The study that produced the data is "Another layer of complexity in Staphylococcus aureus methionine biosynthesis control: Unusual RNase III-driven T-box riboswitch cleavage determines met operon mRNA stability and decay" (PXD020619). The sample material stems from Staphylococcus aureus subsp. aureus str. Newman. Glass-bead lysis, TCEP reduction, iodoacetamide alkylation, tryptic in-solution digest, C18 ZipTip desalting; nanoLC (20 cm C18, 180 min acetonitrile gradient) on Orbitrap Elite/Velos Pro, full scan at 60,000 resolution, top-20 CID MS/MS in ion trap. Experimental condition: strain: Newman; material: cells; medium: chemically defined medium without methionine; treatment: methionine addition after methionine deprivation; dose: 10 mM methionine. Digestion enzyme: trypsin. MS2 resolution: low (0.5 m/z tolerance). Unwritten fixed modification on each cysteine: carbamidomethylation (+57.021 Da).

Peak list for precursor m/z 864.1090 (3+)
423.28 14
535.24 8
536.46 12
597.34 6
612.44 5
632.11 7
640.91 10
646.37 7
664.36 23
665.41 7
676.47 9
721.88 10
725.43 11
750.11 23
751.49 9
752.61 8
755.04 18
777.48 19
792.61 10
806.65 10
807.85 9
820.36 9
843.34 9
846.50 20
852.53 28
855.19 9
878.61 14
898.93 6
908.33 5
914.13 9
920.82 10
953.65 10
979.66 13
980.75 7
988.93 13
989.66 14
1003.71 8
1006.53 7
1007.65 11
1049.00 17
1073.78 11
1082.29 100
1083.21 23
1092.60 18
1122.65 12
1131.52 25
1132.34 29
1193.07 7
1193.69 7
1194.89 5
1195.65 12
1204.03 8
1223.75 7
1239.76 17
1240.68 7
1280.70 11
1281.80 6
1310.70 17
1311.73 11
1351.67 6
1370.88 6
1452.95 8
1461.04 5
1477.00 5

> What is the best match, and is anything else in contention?
GGTIVGEHEVLFAGTDETIQITHR(+10.01)
Reliability: near certain

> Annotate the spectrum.
423.28 [y3], 536.46 [y4], 664.36 [y5], 777.48 [y6], 878.61 [y7], 1007.65 [y8], 1122.65 [y9], 1223.75 [y10], 612.44 [y10++], 1280.70 [y11], 640.91 [y11++], 1351.67 [y12], 676.47 [y12++], 750.11 [y13++], 806.65 [y14++], 920.82 [y16++], 988.93 [y17++], 1082.29 [y19++], 721.88 [y19+++], 1131.52 [y20++], 755.04 [y20+++], 751.49 [b8], 979.66 [b10], 1092.60 [b11], 1239.76 [b12], 1310.70 [b13], 1204.03 [b23++], 646.37 [y5-H2O], 597.34 [b7-NH3], 792.61 [b16++ or y21+++], 665.41 [y5 iso1], 980.75 [b10 iso1], 1240.68 [b12 iso1], 1281.80 [y11 iso1], 1311.73 [b13 iso1]

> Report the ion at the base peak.
The peak at m/z 1082.29 comes from y19++, that is, the last 19 residues (GEHEVLFAGTDETIQITHR), charge 2+.

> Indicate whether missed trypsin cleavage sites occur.
None were missed.

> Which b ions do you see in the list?
b8, b10, b11, b12, b13 and b23.